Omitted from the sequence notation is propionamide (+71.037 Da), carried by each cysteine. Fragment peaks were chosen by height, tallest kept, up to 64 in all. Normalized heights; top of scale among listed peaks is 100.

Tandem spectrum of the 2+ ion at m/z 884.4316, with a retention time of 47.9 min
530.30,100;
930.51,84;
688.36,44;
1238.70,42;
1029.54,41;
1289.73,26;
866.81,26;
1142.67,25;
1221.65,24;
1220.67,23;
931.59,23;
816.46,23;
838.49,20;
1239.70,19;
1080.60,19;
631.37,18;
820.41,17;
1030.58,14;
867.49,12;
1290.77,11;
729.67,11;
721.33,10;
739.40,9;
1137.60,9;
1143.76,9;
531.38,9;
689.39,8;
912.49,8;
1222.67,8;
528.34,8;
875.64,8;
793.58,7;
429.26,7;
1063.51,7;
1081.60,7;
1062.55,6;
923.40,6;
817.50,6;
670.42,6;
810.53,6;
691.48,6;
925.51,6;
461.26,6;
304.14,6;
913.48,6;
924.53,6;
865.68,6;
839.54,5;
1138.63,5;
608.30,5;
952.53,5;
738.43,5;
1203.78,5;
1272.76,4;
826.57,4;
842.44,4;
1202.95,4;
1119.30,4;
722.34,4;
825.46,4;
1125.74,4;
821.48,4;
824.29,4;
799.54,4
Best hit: YESVFLVNQGTPEER, almost certain, 99%
Calculated mass: 1766.8475 Da; Error: +0.6 ppm; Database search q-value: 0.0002; Observed mass: 1766.849 Da
Marked peaks: 304.14: y2 | 461.26: b4-H2O | 530.30: y4 | 531.38: y4 iso1 | 608.30: b5-H2O | 631.37: y5 | 670.42: y6-H2O | 688.36: y6 | 689.39: y6 iso1 | 721.33: b6-H2O | 722.34: b6-H2O iso1 | 729.67: y13-H2O 2+ | 738.43: y13 2+ | 739.40: b6 | 810.53: a7 | 816.46: y7 | 817.50: y7 iso1 | 820.41: b7-H2O | 838.49: b7 | 839.54: b7 iso1 | 875.64: p-H2O 2+ | 912.49: y8-H2O | 930.51: y8 | 931.59: y8 iso1 | 952.53: b8 | 1029.54: y9 | 1030.58: y9 iso1 | 1062.55: b9-H2O | 1063.51: b9-NH3 | 1080.60: b9 | 1081.60: b9 iso1 | 1137.60: b10 | 1138.63: b10 iso1 | 1142.67: y10 | 1143.76: y10 iso1 | 1220.67: b11-H2O | 1221.65: b11-NH3 | 1222.67: b11-NH3 iso1 | 1238.70: b11 | 1239.70: b11 iso1 | 1272.76: y11-NH3 | 1289.73: y11 | 1290.77: y11 iso1

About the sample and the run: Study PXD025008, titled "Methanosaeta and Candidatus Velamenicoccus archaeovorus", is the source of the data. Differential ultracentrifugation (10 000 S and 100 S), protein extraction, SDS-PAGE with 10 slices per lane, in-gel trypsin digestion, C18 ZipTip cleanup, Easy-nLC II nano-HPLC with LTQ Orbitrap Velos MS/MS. Experimental condition: run type: fraction series; organism: Methanosaeta and Candidatus Velamenicoccus archaeovorus (enrichment culture); material: cells; medium: methanogenic medium with limonene as carbon source; extract: 10 000 S pellet (10kS cells); fraction: gel slice 04. Proteolysis: trypsin. Acquisition: CID on LTQ Orbitrap Velos. Fragments were measured at unit resolution, so match them within 0.5 m/z.